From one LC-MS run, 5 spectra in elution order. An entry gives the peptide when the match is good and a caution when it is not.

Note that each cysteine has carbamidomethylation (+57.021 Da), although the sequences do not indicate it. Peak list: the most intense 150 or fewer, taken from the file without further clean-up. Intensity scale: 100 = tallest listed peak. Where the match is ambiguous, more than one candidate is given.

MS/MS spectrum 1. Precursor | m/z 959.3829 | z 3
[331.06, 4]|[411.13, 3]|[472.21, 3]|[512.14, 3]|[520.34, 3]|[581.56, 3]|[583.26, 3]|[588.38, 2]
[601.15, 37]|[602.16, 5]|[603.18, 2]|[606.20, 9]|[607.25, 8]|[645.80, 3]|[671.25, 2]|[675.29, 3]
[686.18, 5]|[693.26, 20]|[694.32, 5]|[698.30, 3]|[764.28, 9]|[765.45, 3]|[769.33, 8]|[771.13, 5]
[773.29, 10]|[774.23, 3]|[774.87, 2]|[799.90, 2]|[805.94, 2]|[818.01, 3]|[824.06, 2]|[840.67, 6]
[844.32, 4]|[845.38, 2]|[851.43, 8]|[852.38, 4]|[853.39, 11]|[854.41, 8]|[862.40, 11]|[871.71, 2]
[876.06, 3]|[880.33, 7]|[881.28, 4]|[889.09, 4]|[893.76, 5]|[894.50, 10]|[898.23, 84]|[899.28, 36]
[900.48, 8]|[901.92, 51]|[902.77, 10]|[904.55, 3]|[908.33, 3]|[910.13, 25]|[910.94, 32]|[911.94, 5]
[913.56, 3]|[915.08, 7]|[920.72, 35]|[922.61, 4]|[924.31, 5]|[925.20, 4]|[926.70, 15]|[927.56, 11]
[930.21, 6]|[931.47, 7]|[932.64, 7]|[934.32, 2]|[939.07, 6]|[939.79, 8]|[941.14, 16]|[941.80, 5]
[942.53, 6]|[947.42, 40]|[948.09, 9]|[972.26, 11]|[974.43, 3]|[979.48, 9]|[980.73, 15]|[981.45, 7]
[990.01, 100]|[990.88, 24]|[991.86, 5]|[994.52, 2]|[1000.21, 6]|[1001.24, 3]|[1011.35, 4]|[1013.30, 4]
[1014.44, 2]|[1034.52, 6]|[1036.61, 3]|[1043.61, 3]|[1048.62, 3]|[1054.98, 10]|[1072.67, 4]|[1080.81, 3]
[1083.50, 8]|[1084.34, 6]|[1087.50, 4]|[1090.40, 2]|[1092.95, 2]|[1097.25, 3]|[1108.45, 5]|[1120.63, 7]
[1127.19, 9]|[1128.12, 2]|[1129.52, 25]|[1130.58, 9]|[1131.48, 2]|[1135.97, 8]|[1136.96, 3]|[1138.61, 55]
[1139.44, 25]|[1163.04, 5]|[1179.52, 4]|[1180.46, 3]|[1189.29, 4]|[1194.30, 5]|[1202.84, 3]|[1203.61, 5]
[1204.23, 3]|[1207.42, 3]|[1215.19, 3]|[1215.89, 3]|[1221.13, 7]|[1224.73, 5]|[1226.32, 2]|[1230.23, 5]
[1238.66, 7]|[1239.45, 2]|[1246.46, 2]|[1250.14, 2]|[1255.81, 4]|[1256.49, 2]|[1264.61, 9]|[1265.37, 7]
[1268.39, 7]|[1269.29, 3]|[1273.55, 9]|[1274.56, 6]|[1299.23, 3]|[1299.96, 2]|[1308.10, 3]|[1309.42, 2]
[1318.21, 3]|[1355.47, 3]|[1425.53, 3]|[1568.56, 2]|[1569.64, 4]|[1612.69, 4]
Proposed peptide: EAAEAEPAEPS[Phospho]S[Phospho]PAAEAEGASASSTSSPK (0.95)
Modified residues: phosphorylation on S11 and phosphorylation on S12
Precursor error: -1.8 ppm
Source protein: Myristoylated alanine-rich C-kinase substrate (Marcks, P26645)
Protein positions: 102-130
Organism: Mus musculus
Observed mass: 2875.127 Da
Interpreted peaks:
331.06 y3
472.21 b5
601.15 b6
602.16 b6 13C
606.20 y6
693.26 y7
694.32 y7 13C
698.30 b7
764.28 y8
765.45 y8 13C
769.33 b8
851.43 y9
852.38 y9 13C
898.23 b9
899.28 b9 13C
926.70 p-H3PO4+++
941.14 y19++ or y20-H3PO4++
979.48 y11
980.73 y20-H2O++
990.01 y20++
1083.50 b22-H2O++
1108.45 y12
1129.52 y23-H2O++
1138.61 y23++
1264.61 b26-H2O++
1273.55 b26++
1568.56 b15

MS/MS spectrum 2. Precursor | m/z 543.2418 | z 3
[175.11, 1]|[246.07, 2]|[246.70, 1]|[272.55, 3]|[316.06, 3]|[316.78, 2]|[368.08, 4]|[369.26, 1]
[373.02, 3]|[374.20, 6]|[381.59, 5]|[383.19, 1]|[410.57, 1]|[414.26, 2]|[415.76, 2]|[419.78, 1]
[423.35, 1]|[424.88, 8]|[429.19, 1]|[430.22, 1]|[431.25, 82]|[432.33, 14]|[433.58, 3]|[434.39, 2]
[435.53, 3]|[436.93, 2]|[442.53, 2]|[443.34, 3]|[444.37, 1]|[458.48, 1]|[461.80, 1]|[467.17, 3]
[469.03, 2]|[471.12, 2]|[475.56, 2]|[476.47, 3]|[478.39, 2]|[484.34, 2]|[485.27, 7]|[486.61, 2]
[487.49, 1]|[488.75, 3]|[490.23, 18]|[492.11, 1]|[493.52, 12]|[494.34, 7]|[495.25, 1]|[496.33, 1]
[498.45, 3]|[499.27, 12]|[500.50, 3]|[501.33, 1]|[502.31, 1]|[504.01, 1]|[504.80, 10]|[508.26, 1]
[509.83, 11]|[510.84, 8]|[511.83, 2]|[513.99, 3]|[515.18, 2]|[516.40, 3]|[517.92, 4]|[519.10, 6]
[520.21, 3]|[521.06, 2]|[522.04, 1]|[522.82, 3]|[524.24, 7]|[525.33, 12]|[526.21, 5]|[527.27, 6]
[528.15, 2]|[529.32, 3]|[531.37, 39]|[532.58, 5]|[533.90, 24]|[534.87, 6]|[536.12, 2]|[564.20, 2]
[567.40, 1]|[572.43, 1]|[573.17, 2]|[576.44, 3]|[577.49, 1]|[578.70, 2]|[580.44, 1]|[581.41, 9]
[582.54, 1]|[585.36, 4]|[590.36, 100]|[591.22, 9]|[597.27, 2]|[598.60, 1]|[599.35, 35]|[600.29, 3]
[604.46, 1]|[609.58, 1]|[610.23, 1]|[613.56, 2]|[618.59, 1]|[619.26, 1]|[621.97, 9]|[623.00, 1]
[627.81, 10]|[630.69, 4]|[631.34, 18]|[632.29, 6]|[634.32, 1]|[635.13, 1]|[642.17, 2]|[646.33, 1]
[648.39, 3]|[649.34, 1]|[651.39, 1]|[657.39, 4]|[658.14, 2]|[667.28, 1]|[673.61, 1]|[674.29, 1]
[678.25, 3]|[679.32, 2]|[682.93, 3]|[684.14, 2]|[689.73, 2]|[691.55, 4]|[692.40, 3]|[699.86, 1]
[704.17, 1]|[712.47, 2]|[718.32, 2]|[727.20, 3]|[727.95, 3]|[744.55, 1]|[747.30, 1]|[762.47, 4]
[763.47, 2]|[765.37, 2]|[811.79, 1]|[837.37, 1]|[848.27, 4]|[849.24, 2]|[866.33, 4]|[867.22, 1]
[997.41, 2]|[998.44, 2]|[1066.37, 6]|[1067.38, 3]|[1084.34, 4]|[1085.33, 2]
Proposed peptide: GET[Phospho]PVNSTMSIGQAR (0.98)
Modified residues: phosphorylation on T3
Precursor error: -2.3 ppm
Source protein: Guanine nucleotide-binding protein G(I)/G(S)/G(O) subunit gamma-3 (Gng3, P63216)
Protein positions: 3-17
Organism: Mus musculus
Observed mass: 1626.704 Da
Interpreted peaks:
246.07 y2
368.08 b3
424.88 b8-H2O++
431.25 y4
490.23 b9-H2O++
493.52 b10-H3PO4++
499.27 b9++
533.90 b10-H2O++
590.36 b11-H2O++
599.35 b11++
621.97 y12-H2O++
627.81 b12++
631.34 y6
632.29 y6 13C
762.47 y7
763.47 y7 13C
765.37 b7
866.33 b8
867.22 b8 13C
997.41 b9
998.44 b9 13C
1084.34 b10
1085.33 b10 13C

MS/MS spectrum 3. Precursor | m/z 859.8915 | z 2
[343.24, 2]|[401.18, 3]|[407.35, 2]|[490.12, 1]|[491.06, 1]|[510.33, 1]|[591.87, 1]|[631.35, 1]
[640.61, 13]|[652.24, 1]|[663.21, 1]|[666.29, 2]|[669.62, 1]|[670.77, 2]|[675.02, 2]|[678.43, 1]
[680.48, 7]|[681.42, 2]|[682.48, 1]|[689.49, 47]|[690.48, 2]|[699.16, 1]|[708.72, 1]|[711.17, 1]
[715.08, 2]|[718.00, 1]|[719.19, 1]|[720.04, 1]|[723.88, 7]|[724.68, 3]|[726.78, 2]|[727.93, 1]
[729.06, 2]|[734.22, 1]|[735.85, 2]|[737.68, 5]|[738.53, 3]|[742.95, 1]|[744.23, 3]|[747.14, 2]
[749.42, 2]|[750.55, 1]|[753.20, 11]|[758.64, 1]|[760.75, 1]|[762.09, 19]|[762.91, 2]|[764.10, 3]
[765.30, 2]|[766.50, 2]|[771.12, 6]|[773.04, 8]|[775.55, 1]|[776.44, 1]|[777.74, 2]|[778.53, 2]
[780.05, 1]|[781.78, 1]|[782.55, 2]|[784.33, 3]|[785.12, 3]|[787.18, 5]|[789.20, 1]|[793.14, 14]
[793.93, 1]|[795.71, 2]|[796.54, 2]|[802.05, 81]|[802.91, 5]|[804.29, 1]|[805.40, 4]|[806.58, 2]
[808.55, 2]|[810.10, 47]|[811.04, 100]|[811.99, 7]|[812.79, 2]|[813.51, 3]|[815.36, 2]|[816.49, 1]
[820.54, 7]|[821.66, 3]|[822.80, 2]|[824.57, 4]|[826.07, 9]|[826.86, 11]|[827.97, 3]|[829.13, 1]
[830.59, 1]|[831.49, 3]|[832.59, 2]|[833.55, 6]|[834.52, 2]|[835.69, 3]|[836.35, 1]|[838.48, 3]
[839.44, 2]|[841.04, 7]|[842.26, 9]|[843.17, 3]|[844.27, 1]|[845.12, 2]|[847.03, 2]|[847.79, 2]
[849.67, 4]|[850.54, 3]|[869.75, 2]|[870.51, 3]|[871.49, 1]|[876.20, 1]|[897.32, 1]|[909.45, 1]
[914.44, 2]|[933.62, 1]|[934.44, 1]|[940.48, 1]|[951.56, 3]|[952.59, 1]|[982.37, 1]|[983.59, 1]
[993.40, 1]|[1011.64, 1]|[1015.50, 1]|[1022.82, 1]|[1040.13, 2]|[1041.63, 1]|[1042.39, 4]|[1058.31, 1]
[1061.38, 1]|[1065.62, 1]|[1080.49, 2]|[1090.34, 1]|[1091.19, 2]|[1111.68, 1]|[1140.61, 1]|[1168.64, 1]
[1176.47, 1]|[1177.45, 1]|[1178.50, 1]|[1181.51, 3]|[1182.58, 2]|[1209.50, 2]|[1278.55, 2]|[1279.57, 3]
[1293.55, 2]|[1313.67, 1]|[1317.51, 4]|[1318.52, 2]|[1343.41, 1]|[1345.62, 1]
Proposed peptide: SSS[Phospho]PVTELTARS[Phospho]PVK (0.95)
Modified residues: phosphorylation on S3 and phosphorylation on S12
Precursor error: -0.3 ppm
Source protein: Serine/arginine repetitive matrix protein 2 (Srrm2, Q8BTI8)
Protein positions: 1066-1080
Organism: Mus musculus
Observed mass: 1717.768 Da
Interpreted peaks:
640.61 y12-H3PO4++ or y11++
666.29 y5
689.49 y12++
773.04 y13++
811.04 p-H3PO4++
820.54 y7-H2O
821.66 y7-H2O 13C
838.48 y7
839.44 y7 13C
951.56 y8
952.59 y8 13C
1278.55 b12-H3PO4

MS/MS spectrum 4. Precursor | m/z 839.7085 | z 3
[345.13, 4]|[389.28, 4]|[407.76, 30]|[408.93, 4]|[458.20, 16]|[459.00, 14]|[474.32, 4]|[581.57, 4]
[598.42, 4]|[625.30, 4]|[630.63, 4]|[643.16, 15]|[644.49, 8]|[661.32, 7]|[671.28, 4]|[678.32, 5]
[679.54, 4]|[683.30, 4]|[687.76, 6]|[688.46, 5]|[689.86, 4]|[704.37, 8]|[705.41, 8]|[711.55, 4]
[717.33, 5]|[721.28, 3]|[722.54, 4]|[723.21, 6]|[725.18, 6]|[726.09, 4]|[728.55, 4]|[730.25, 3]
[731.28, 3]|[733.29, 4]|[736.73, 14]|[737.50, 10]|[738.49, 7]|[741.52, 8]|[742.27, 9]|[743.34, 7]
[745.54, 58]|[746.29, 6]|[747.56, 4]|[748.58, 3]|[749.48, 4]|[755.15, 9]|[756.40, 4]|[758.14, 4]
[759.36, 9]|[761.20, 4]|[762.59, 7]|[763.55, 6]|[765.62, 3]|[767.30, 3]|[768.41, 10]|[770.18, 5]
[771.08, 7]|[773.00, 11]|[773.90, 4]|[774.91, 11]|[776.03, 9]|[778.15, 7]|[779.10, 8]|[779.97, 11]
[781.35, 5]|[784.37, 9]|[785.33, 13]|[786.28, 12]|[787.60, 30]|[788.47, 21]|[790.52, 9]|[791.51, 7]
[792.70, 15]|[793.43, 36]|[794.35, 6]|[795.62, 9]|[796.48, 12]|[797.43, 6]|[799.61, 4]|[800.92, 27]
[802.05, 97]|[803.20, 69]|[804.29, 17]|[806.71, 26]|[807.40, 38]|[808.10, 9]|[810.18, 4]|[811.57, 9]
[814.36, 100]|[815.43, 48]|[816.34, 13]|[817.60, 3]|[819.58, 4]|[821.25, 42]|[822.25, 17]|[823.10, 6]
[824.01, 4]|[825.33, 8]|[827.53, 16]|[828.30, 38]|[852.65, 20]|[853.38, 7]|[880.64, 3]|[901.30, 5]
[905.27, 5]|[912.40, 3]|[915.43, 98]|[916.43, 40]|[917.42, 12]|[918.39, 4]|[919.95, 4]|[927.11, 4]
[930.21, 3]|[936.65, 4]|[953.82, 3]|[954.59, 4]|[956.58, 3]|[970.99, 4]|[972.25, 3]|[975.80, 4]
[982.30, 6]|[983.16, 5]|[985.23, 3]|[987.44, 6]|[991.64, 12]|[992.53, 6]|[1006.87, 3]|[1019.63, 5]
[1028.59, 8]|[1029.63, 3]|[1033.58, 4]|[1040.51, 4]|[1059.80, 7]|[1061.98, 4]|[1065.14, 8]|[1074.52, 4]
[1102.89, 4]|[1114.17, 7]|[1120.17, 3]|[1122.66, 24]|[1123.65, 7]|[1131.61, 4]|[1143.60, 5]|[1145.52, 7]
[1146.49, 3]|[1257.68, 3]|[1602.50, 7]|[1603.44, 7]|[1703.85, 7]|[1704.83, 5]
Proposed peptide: LCDFGSASHVADNDITPY[Phospho]LVSR (0.65); LCDFGSASHVADNDITPYLVS[Phospho]R (0.25)
The peaks do not settle the modification site.
Observed mass: 2516.104 Da
Interpreted peaks, assuming the first:
389.28 b3
407.76 y6++
458.20 y7++
474.32 y4
717.33 y5
745.54 b14++
802.05 b15++
814.36 y6
815.43 y6 13C
852.65 b16++
915.43 y7
916.43 y7 13C
991.64 y18++
1028.59 y8
1029.63 y8 13C
1074.52 b10
1122.66 y20++
1143.60 y9
1145.52 b11
1146.49 b11 13C
1257.68 y10
1703.85 b16
1704.83 b16 13C

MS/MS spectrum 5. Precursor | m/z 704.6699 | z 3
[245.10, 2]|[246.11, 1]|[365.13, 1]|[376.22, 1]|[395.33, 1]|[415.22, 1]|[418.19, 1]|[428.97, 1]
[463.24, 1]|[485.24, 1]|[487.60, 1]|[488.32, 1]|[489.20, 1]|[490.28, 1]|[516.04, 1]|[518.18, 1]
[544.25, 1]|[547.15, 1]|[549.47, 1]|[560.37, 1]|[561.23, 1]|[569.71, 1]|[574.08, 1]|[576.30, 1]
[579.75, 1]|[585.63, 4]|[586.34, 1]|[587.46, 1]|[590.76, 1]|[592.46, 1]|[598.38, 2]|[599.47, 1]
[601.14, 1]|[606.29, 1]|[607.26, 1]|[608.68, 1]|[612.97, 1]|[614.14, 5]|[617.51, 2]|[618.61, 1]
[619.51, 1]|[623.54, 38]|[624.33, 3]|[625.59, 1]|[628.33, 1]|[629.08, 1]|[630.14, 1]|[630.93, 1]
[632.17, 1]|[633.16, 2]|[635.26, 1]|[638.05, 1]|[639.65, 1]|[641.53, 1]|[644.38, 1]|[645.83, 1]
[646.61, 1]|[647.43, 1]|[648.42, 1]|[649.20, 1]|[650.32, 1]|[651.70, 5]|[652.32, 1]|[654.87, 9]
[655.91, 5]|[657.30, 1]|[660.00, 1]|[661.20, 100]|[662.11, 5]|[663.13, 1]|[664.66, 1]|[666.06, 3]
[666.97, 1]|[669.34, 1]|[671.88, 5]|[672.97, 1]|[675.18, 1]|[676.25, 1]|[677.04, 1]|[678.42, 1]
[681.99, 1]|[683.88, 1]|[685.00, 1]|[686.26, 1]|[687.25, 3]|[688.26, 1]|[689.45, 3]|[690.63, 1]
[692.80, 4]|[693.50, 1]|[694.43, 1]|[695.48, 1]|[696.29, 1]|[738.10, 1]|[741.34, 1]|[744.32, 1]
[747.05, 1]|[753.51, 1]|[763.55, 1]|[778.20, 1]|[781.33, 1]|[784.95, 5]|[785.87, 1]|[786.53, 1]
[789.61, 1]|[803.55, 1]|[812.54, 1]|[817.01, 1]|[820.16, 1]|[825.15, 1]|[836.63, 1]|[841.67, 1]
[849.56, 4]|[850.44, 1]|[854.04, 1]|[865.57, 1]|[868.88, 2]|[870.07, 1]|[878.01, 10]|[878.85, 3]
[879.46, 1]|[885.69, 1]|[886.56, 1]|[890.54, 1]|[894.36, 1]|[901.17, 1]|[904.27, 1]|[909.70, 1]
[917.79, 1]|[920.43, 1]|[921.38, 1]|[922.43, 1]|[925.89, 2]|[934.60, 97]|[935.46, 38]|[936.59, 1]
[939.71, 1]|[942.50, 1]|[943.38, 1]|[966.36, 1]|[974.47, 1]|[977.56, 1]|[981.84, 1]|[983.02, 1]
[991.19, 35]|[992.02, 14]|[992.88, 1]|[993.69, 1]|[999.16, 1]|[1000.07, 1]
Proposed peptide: S[Phospho]RRESPESEGPIYEGLIL (0.65); SRRES[Phospho]PESEGPIYEGLIL (0.15); SRRESPES[Phospho]EGPIYEGLIL (0.05)
The peaks do not settle the modification site.
Source protein: Vacuolar protein sorting-associated protein 35 (Vps35, Q9EQH3)
Protein positions: 779-796
Organism: Mus musculus
Observed mass: 2110.988 Da
Interpreted peaks, assuming the first:
245.10 y2
623.54 b16+++
661.20 b17+++
689.45 y6-H2O
690.63 y6-H2O 13C
784.95 b13++
849.56 b14++
878.01 b15++
934.60 b16++
991.19 b17++

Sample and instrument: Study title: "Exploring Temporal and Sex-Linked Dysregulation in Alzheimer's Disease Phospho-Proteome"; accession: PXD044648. Sample from Mus musculus. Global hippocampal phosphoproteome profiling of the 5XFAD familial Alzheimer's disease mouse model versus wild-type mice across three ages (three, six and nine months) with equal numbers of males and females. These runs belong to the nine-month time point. Hippocampus lysed in 2% SDS with protease/phosphatase inhibitors, FASP digestion with LysC/trypsin, C18 desalting, TiO2 phosphopeptide enrichment; 300 ng injected, randomized; NanoAcquity UPLC with Orbitrap Elite LC-MS/MS. Recorded for this sample: material: hippocampus; time: 9 months of age; extract: TiO2-enriched phosphopeptides. enzyme=trypsin. Measured on LTQ Orbitrap Elite (CID). The fragment scans are low resolution (about ±0.5 m/z).